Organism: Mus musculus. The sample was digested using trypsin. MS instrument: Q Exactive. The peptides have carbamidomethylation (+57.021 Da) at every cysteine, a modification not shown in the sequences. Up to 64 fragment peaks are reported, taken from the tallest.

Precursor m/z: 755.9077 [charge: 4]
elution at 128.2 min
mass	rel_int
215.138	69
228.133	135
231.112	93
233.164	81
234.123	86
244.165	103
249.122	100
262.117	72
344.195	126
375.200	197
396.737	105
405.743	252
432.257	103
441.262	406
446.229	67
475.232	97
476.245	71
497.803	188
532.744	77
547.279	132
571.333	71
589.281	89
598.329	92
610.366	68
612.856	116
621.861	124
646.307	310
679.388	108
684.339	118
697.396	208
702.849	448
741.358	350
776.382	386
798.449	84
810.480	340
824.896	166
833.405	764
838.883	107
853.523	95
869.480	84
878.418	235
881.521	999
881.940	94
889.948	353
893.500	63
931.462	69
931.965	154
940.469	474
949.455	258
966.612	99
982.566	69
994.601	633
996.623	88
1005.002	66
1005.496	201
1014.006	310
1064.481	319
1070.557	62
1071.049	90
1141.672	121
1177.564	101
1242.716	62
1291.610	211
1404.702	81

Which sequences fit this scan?
APRVSVSLALFTLNFLNIDAHGHTAAER, probability 0.99

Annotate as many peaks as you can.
{"375.20": "y3 +AER", "446.23": "y4 +A", "547.28": "y5 +T", "684.34": "y6 +H", "741.36": "y7 +G", "878.42": "y8 +H", "949.46": "y9 +A", "475.23": "y9²⁺", "1064.48": "y10 +D", "532.74": "y10²⁺", "1177.56": "y11 +I", "589.28": "y11²⁺", "1291.61": "y12 +N", "646.31": "y12²⁺", "1404.70": "y13 +L", "702.85": "y13²⁺", "776.38": "y14²⁺ +F", "833.41": "y15²⁺ +N", "889.95": "y16²⁺ +L", "940.47": "y17²⁺ +T", "1014.01": "y18²⁺ +F", "610.37": "b6", "697.40": "b7 +S", "810.48": "b8 +L", "405.74": "b8²⁺", "881.52": "b9 +A", "441.26": "b9²⁺", "994.60": "b10 +L", "497.80": "b10²⁺", "1141.67": "b11 +F", "571.33": "b11²⁺", "1242.72": "b12 +T", "621.86": "b12²⁺", "824.90": "y15-NH3²⁺", "931.97": "y17-NH3²⁺", "1005.00": "y18-H2O²⁺", "1005.50": "y18-NH3²⁺", "679.39": "b7-H2O", "396.74": "b8-H2O²⁺", "432.26": "b9-H2O²⁺", "612.86": "b12-H2O²⁺", "853.52": "a9", "215.14": "int. TL", "228.13": "int. LN", "231.11": "int. FT-H2O", "234.12": "int. NF-CO", "249.12": "int. FT", "262.12": "int. NF", "476.25": "int. FTLN"}

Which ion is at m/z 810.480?
That's b8 at m/z 810.480, in other words the first 8 residues (APRVSVSL), charge 1+.